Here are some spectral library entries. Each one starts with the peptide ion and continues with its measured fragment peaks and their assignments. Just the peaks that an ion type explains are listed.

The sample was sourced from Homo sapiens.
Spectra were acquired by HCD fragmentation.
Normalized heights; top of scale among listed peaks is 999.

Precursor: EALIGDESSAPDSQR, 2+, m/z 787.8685
158.092 12 y1-NH3
173.092 41 a2
175.118 65 y1
183.076 38 b2-H2O
201.087 374 b2
286.140 37 internal IGD
296.159 71 b3-H2O
314.170 409 b3
390.211 124 y3
399.260 27 a4
409.244 64 b4-H2O
427.253 32 b4
581.285 24 b6-H2O
585.263 25 y5-NH3
602.289 403 y5
631.284 68 y12++
673.326 178 y6
710.327 21 b7-H2O
760.354 187 y7
778.865 25 precursor-H2O++
779.354 26 precursor-NH3++
847.380 264 y8
958.423 63 y9-H2O
976.429 203 y9
1091.459 191 y10
1130.465 64 y11-H2O
1148.479 999 y11
1261.559 222 y12
Confidence: confident, 99%